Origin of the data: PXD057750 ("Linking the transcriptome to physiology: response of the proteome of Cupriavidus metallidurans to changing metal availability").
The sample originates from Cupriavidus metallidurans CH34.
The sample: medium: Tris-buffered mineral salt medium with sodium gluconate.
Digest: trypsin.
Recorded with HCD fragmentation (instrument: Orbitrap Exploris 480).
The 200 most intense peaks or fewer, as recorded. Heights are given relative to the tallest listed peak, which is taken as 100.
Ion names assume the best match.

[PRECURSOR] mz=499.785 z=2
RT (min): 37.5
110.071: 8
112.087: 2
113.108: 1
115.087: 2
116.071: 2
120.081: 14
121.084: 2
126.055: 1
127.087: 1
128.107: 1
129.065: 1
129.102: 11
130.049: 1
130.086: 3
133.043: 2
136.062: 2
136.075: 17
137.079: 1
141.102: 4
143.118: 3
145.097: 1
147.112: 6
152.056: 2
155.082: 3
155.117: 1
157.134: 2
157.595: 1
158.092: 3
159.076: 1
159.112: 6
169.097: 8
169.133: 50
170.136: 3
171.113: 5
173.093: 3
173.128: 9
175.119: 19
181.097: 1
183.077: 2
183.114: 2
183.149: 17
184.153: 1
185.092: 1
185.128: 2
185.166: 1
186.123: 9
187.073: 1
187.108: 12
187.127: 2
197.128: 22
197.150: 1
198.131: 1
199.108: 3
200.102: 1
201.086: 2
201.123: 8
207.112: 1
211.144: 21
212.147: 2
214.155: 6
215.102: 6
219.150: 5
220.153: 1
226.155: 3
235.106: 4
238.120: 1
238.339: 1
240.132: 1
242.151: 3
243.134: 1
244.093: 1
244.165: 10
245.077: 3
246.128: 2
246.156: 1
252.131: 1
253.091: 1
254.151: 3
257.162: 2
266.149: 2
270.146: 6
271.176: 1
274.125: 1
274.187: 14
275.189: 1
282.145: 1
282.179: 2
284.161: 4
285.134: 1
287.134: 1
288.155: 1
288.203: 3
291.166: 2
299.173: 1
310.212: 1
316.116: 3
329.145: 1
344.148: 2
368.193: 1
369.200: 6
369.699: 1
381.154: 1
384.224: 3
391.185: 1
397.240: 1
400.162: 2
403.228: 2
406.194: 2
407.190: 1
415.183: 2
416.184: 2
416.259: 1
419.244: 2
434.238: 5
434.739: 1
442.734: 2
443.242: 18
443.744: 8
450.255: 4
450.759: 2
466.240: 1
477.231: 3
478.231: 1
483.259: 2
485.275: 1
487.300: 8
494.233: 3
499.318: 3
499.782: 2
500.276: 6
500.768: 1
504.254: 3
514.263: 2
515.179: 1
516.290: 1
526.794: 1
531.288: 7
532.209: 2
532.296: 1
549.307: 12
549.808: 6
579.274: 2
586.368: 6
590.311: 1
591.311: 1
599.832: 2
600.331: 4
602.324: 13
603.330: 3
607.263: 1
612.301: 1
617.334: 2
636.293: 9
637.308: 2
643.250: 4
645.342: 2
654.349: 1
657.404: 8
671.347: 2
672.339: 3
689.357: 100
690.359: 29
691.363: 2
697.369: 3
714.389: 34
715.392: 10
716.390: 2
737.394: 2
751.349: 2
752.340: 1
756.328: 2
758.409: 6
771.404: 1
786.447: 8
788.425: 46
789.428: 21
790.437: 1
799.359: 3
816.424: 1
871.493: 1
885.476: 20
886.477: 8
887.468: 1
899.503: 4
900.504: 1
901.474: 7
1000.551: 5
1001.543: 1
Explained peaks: 175.119 (y1), 274.187 (y2), 403.228 (y3), 531.288 (y4), 266.149 (y4++), 602.324 (y5), 689.357 (y6), 788.425 (y7), 885.476 (y8), 443.242 (y8++), 211.144 (b2), 310.212 (b3), 397.240 (b4), 158.092 (y1-NH3), 257.162 (y2-NH3), 514.263 (y4-NH3), 671.347 (y6-H2O), 771.404 (y7-NH3), 434.238 (y8-H2O++), 183.149 (a2), 499.782 (precursor++), 284.161 (PVS internal), 287.134 (SAQ internal), 329.145 (AQE internal), 483.259 (PVSAQ internal), 612.301 (PVSAQE internal), 112.087 (Imm-R-NH3), 184.153 (a2 M+1), 212.147 (b2 M+1), 275.189 (y2 M+1), 434.739 (y8-H2O++ M+1), 443.744 (y8++ M+1), 532.296 (y4 M+1), 603.330 (y5 M+1), 690.359 (y6 M+1), 691.363 (y6 M+2), 789.428 (y7 M+1), 790.437 (y7 M+2), 886.477 (y8 M+1)
Best candidate: LPVSAQEVR
Reliability: firm
PTMs: none
Calculated mass: 997.5556 Da
Backbone bonds with an ion: 8 of 8
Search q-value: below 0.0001
Source protein: Dihydrofolate synthase/folylpolyglutamate synthase (folC, Q1LKI6)
Species: Cupriavidus metallidurans
Observed mass: 997.555 Da
Apparently also in the isolation window: VDEAVAQLR (2+), giving 215.102 (b2), 288.203 (y2), 415.183 (b4), 416.259 (y3), 487.300 (y4), 586.368 (y5), 657.404 (y6), 786.447 (y7), 901.474 (y8)